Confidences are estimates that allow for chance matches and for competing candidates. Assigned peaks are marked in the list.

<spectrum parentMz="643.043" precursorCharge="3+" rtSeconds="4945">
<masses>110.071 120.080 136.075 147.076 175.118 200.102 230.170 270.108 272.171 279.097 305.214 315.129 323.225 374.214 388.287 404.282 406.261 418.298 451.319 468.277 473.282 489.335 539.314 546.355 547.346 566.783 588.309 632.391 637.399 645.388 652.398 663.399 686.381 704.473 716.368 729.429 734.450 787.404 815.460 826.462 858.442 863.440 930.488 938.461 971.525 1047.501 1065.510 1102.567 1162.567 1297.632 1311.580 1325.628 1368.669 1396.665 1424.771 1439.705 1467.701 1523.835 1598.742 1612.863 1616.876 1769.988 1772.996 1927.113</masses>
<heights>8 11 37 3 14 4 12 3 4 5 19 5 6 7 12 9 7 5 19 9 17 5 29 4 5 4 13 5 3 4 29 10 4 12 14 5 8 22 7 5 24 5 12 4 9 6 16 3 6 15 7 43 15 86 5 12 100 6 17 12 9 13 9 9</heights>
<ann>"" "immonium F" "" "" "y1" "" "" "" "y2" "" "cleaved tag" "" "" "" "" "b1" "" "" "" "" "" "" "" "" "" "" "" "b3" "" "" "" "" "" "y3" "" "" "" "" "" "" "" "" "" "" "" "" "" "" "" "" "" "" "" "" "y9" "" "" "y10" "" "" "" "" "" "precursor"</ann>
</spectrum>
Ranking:
1) (tmtpro)-VVEFSELDK(tmtpro)PR - fairly confident
Molecular formula: C75[13C]14H145N17[15N]4O25
Intensity explained: 11%
Cleavages seen: 6 of 10
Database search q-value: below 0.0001
Source protein: Nucleolar MIF4G domain-containing protein 1 (Nom1, Q3UFM5)
Protein's organism: Mus musculus
Order not shown by the fragments: F4-D8

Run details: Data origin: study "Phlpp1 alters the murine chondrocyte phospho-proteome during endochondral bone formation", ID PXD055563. Organism: Mus musculus. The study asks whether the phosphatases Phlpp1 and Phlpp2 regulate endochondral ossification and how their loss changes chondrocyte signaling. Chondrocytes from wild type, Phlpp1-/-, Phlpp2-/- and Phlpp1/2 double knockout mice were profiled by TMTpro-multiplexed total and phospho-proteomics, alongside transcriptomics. Sample details: material: chondrocytes; extract: total protein (unenriched); fraction: 06. The digestion used trypsin. Source instrument: Orbitrap Fusion Lumos.